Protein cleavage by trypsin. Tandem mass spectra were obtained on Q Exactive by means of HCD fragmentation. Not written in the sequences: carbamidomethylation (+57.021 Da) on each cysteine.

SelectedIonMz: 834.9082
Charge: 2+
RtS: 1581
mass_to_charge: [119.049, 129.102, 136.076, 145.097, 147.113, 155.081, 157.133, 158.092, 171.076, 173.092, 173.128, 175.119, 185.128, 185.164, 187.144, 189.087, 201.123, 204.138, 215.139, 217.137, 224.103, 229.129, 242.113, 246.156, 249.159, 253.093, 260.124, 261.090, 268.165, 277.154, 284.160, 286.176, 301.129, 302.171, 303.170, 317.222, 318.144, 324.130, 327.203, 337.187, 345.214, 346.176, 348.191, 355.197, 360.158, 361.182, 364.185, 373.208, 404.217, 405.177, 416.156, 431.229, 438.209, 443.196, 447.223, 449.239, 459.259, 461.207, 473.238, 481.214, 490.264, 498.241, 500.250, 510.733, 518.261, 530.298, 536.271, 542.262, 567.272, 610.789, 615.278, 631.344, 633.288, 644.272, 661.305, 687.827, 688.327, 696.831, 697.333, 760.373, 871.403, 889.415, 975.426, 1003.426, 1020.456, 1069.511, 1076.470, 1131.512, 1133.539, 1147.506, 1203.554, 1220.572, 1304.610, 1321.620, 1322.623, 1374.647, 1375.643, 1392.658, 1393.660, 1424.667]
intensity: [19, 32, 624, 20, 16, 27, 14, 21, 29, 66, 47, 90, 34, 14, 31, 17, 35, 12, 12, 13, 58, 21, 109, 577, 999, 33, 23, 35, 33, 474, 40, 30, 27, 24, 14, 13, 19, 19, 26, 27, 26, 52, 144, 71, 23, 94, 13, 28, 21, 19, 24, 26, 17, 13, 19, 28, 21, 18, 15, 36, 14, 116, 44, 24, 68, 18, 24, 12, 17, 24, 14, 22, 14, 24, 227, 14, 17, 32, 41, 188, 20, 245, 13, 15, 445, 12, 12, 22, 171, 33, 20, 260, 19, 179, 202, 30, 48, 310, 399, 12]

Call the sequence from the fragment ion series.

In neutral form, the 2+ precursor at m/z 834.9082 has a mass of 1667.802 Da.

y-ion series, C-terminus onward, starting at 19.018 (water plus a proton):
y1 175.119: +156.101 = R
y2 246.156: +71.037 = A
y3 361.182: +115.026 = D
y4 498.241: +137.059 = H
y5 661.305: +163.064 = Y
y6 760.373: +99.068 = V
y7 889.415: +129.042 = E
y8 1020.456: +131.041 = M
y9 1133.539: +113.083 = L/I
y10 1220.572: +87.033 = S
y11 1321.620: +101.048 = T
y12 1392.658: +71.038 = A
Subtracting the last y ion from MH+: 276.15 = a gap (could be L/I + Y, in either order)

b series, read from the N-terminus, starting from a proton (1.007):
b2 277.154: +276.147 = a gap (could be L/I + Y, in either order)
b3 348.191: +71.037 = A
b4 449.239: +101.048 = T
b5 536.271: +87.032 = S

That gives [276.147 Da]ATSLMEVYHDAR; these steps do not settle the rest. Any L could be I.

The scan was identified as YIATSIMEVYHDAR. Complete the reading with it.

276.147 = YI (calculated 276.147)
Calculated mass 1667.798 Da; observed 1667.802 Da.

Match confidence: 0.99
Explained peaks:
  175.119 y1
  246.156 y2
  361.182 y3
  498.241 y4
  661.305 y5
  760.373 y6
  889.415 y7
  1020.456 y8
  510.733 y8^2
  1133.539 y9
  567.272 y9^2
  1220.572 y10
  610.789 y10^2
  1321.620 y11
  1392.658 y12
  696.831 y12^2
  277.154 b2
  348.191 b3
  449.239 b4
  536.271 b5
  158.092 y1-NH3
  229.129 y2-NH3
  481.214 y4-NH3
  644.272 y5-NH3
  871.403 y7-H2O
  1003.426 y8-NH3
  1203.554 y10-NH3
  1374.647 y12-H2O
  687.827 y12-H2O^2
  431.229 b4-H2O
  518.261 b5-H2O
  631.344 b6-H2O
  249.159 a2
  145.097 AT-CO internal
  155.081 AT-H2O internal
  157.133 IA-CO internal
  171.076 TS-H2O internal
  173.092 AT internal
  173.128 SI-CO internal
  185.128 IA internal
  189.087 TS internal
  201.123 SI internal
  242.113 ATS-H2O internal
  253.093 HD internal
  260.124 ATS internal
  261.090 ME internal
  268.165 IAT-H2O internal
  284.160 TSI-H2O internal
  286.176 IAT internal
  301.129 YH internal
  302.171 TSI internal
  324.130 HDA internal
  360.158 MEV internal
  373.208 IATS internal
  416.156 YHD internal
  461.207 SIME internal
  136.076 Imm-Y
  688.327 y12-H2O^2 M+1
  697.333 y12^2 M+1
  1322.623 y11 M+1
  1375.643 y12-H2O M+1
  1393.660 y12 M+1